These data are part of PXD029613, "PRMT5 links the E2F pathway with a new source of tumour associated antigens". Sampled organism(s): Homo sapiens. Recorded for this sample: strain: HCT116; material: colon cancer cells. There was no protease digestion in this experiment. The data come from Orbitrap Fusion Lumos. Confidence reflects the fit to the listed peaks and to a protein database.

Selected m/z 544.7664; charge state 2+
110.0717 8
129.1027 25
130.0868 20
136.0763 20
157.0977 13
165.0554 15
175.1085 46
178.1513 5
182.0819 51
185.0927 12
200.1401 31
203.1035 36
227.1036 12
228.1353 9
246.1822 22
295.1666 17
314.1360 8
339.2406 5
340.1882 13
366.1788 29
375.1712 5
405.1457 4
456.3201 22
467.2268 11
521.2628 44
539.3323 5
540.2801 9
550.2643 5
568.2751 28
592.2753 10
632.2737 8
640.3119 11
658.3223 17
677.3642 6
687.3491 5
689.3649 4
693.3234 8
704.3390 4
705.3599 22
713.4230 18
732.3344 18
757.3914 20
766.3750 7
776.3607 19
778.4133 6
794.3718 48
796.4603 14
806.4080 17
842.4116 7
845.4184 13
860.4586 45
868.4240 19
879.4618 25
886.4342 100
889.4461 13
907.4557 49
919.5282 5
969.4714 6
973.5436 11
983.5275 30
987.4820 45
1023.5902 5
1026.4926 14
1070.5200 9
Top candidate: TTEVHPELY
Reliability: very strong
Calculated monoisotopic mass: 1087.5186 Da | Share of listed intensity explained: 61% | Backbone bonds with an ion: 7 of 8 | Protein: Endoplasmic reticulum-Golgi intermediate compartment protein 3 (ERGIC3, Q9Y282) | Residues: 51-59 | Taxon: Homo sapiens | Measured neutral mass: 1087.518 Da | Order not fixed by the main ion series: P6-E7
Fragment matches:
  110.0717 imm. H
  136.0763 imm. Y
  175.1085 a2
  182.0819 y1
  185.0927 b2-18
  203.1035 b2
  227.1036 int. PE
  295.1666 y2
  314.1360 b3-18
  340.1882 int. PEL
  366.1788 int. EVH
  467.2268 int. TEVH
  521.2628 y4
  540.2801 a5
  550.2643 b5-18
  568.2751 b5
  640.3119 y5-18
  658.3223 y5
  757.3914 y6
  766.3750 a7
  776.3607 b7-18
  794.3718 b7
  868.4240 y7-18
  879.4618 a8
  886.4342 y7
  889.4461 b8-18
  907.4557 b8
  969.4714 y8-18
  987.4820 y8
Probably co-isolated: NLM[+15.9949]EQPIKV/2 at m/z 544.29, with b2 228.1353, y2 246.1822, b3 375.1712, y4 456.3201, b5 632.2737, y6 713.4230, b7 842.4116, y7 860.4586, y8 973.5436